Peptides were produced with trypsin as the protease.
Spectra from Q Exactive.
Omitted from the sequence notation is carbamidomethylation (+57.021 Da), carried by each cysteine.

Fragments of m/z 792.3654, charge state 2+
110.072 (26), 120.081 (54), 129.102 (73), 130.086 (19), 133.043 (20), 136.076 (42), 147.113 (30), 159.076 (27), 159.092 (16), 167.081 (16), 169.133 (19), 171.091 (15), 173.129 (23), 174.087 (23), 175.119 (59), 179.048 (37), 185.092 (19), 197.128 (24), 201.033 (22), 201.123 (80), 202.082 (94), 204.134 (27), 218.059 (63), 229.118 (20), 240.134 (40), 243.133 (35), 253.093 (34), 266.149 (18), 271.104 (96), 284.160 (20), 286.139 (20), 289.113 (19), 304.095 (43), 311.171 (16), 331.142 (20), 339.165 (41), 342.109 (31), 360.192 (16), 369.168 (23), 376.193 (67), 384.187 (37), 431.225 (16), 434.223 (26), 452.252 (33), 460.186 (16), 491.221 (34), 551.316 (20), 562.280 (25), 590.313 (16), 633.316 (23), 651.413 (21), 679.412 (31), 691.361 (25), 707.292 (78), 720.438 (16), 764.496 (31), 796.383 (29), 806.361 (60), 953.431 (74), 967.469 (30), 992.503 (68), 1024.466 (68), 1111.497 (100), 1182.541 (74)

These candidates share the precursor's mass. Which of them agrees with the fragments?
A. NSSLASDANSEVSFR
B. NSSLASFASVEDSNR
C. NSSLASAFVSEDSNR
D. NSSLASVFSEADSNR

The peptide is NSSLASAFVSEDSNR (C). Matched b and y ion counts: 6 for A, 9 for B, 11 for C and 8 for D.

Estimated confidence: 99%
Interpreted peaks: 175.119 (y1); 376.193 (y3); 491.221 (y4); 707.292 (y6); 806.361 (y7); 953.431 (y8); 1024.466 (y9); 1111.497 (y10); 1182.541 (y11); 202.082 (b2); 289.113 (b3); 271.104 (b3-H2O); 384.187 (b4-H2O); 174.087 (a2); 159.076 (internal AS); 173.129 (internal SL-CO); 201.123 (internal SL); 120.081 (imm. F)